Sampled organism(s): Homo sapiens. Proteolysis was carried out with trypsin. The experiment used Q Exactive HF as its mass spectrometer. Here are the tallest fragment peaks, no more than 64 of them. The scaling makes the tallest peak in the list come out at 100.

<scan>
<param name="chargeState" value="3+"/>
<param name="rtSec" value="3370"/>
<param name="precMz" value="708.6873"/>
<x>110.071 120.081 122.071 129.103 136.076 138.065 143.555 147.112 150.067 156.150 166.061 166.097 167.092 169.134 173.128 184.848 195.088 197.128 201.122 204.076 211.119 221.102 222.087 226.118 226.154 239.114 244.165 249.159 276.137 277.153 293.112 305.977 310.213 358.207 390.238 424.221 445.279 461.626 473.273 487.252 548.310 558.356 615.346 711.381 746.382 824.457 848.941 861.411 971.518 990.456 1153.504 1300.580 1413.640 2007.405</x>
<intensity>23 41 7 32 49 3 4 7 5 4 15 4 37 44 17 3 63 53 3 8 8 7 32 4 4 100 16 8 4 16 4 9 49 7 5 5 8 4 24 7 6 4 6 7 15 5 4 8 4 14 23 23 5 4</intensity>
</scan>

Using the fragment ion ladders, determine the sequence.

A precursor at m/z 708.6873 with charge 3+ means a neutral mass of 2123.040 Da.

y ladder, starting at 19.018 for water plus a proton, read from the C-terminus:
y1 147.112: +128.094 = K
y2 244.165: +97.053 = P
y3 358.207: +114.042 = N
y4 487.252: +129.045 = E
y5 615.346: +128.094 = K
y6 746.382: +131.036 = M
y7 861.411: +115.029 = D
y8 990.456: +129.045 = E
y9 1153.504: +163.048 = Y
y10 1300.580: +147.076 = F
The last y ion falls 823.47 short of MH+, which corresponds to a gap that this step does not resolve

b series from the N-terminal end, starting value H+ (1.007):
b2 239.114: +238.107 = a gap that may be H + T (this step gives no order)
b ion 548.310: +309.196 = a gap that this step does not resolve
b ion 711.381: +163.071 = Y
b ion 824.457: +113.076 = L/I
b ion 971.518: +147.061 = F

Reading, N- to C-terminus: [238.107 Da][309.196 Da]YLFYEDMKENPK (unresolved stretches are given as masses). L is written for L/I.

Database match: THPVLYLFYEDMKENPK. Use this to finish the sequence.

238.107 = TH (calculated 238.107)
309.196 = PVL (calculated 309.205)
The peptide's calculated mass is 2123.040 Da.

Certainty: 0.99
Annotated peaks: 147.112 (y1), 244.165 (y2), 358.207 (y3), 487.252 (y4), 615.346 (y5), 746.382 (y6), 861.411 (y7), 990.456 (y8), 1153.504 (y9), 1300.580 (y10), 239.114 (b2), 548.310 (b5), 711.381 (b6), 824.457 (b7), 971.518 (b8), 129.103 (y1-H2O), 226.154 (y2-H2O), 221.102 (b2-H2O), 211.119 (a2), 169.134 (internal PV-CO), 197.128 (internal PV), 249.159 (internal LY-CO), 277.153 (internal LY), 293.112 (internal YE), 310.213 (internal PVL), 390.238 (internal LYL), 424.221 (internal YLF), 473.273 (internal PVLY), 110.071 (imm. H), 120.081 (imm. F), 136.076 (imm. Y)